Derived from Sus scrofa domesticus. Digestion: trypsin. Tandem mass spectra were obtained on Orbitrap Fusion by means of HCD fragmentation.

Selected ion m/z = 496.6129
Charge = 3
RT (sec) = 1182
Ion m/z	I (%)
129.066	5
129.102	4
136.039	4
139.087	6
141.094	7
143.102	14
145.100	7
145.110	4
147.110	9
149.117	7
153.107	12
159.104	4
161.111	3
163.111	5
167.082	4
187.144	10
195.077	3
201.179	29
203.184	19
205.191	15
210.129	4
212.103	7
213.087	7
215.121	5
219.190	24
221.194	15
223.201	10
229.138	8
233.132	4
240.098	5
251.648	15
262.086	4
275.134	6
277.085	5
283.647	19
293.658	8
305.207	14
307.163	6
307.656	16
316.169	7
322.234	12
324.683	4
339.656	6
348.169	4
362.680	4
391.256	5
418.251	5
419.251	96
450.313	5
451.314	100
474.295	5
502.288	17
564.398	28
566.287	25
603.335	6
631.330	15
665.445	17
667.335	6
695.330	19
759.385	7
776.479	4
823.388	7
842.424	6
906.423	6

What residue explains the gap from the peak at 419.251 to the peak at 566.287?
For a gap of 147.036, the match is methionine (M) with oxidation, with residue mass 147.035.

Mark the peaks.
y1 +K[iTRAQ8plex] (451.314), y2 +I (564.398), y3 +T (665.445), b1 +[iTRAQ8plex]-N (419.251), b2 +M[Oxidation] (566.287), b3 +E (695.330), b4 +Q (823.388), y4-NH3 (776.479), b2-CH4SO (502.288), b3-CH4SO (631.330), b4-CH4SO (759.385), b5-H2O (906.423), a1 (391.256), a3 (667.335), internal M[Oxidation]E (277.085)

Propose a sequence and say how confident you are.
[iTRAQ8plex]-NM[Oxidation]EQTIK[iTRAQ8plex]
Probability correct: 0.99

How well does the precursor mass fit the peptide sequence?
Calculated m/z 496.6164 implies an error of -7.1 ppm.

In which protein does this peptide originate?
Myosin-7 (MYH7, P79293), residues 1785 to 1791 (other genes whose proteins hold it: 42).

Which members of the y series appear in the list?
y1, y2 and y3.

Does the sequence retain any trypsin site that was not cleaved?
There are none.